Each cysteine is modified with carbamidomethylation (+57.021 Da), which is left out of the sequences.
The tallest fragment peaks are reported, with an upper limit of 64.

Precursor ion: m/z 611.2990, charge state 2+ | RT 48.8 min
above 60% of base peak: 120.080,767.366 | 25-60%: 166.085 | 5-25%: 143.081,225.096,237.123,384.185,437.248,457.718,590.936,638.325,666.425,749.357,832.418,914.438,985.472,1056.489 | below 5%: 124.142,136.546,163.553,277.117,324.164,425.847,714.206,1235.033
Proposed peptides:
  HSVLSNEFAAF - secure
Calculated mass: 1220.5826 Da
Precursor error: +0.7 ppm
Taxon: Caenorhabditis elegans
Termini: one end was not made by the enzyme
Annotation: {"y1": 166.085, "y2": 237.123, "b2": 225.096, "b3": 324.164, "b4": 437.248, "b6": 638.325, "b7": 767.366, "b7++": 384.185, "b8": 914.438, "b8++": 457.718, "b9": 985.472, "b7-H2O": 749.357, "int AA": 143.081, "int EF": 277.117, "imm F": 120.080}

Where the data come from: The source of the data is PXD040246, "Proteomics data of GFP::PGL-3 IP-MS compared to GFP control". Species of origin: Caenorhabditis elegans. Sample conditions: material: embryos; treatment: heat stress (26 °C); extract: GFP-Trap immunoprecipitation. For digestion, trypsin was used. Run on Orbitrap Exploris 480, fragmented with HCD.